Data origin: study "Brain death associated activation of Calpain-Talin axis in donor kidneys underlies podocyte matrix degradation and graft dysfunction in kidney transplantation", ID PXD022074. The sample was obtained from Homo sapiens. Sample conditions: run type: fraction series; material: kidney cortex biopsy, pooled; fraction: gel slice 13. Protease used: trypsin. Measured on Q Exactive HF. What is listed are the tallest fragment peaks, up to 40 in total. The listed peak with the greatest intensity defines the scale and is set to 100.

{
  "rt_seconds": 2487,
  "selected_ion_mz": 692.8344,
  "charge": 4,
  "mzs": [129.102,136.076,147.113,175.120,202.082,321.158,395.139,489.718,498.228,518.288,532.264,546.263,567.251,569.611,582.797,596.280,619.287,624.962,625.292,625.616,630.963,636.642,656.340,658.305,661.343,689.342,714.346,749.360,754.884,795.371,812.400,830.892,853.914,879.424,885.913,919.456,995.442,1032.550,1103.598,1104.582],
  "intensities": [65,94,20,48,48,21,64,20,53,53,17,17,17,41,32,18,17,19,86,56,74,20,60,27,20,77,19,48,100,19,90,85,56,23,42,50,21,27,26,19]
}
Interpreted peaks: -
ID: none found
Neutral mass: 2767.308 Da